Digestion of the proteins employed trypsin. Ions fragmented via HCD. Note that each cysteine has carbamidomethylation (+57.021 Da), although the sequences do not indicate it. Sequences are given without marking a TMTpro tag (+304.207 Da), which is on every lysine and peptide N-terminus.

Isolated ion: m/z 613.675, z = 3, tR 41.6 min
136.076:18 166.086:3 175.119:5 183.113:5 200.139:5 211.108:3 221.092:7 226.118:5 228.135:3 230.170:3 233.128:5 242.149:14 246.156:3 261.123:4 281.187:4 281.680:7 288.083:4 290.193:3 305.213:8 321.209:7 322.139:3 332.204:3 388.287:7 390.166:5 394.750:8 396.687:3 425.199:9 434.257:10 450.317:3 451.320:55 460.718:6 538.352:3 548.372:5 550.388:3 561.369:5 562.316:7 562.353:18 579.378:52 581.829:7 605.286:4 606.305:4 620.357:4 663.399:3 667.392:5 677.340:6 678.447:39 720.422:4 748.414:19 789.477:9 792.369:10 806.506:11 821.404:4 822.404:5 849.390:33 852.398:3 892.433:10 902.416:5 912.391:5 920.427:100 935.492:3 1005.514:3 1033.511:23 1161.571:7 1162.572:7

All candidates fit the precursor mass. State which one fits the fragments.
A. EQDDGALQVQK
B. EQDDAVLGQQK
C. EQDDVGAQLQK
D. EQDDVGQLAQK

Answer A: EQDDGALQVQK. The b and y ions that match come to 13 for A, 7 for B, 7 for C and 7 for D.

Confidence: firm, 99%
Matched peaks: y1 451.32, y2 579.38, y2 2+ 290.19, y3 678.45, y4 806.51, b1 434.26, b2 562.32, b3 677.34, b4 792.37, b5 849.39, b6 920.43, b7 1033.51, b8 1161.57, y2-H2O 561.37, y2-NH3 562.35, y2-NH3 2+ 281.68, y4-NH3 789.48, b6-H2O 902.42, a6 892.43, a7 1005.51, int QV-CO 200.14, int QV 228.14, int LQ 242.15, int DDG 288.08, cleaved tag 305.21, b8 isotope 1162.57